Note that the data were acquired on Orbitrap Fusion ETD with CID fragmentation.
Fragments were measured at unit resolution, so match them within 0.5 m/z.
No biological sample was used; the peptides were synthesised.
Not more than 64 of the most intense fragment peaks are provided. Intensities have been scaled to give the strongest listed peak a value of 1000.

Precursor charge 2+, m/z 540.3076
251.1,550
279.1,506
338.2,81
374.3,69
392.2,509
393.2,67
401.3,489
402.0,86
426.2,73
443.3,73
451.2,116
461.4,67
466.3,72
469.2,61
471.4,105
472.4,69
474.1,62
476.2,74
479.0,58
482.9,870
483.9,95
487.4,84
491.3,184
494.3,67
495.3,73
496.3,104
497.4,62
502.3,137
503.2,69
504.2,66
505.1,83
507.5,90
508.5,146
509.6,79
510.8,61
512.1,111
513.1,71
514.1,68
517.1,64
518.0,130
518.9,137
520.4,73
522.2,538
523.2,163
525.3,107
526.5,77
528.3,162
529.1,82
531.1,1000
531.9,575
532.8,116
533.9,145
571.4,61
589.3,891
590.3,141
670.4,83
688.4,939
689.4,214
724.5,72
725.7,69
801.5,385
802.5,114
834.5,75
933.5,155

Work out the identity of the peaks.
y4 502.3
y5 +S 589.3
y6 +V 688.4
y7 +L 801.5
y7^2 401.3
y8^2 +Y 482.9
b2 +DY 279.1
b3 +L 392.2
b4 +V 491.3
b7 +SKQ 834.5
b8 +V 933.5
y5-H2O 571.4
y6-H2O 670.4
a2 251.1
precursor-H2O^2 531.1
b3 isotope 393.2
y5 isotope 590.3
y6 isotope 689.4
y7 isotope 802.5

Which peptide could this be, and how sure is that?
DYLVSKQVK
Reliability: near certain, 99%

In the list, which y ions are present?
y4, y5, y6, y7 and y8.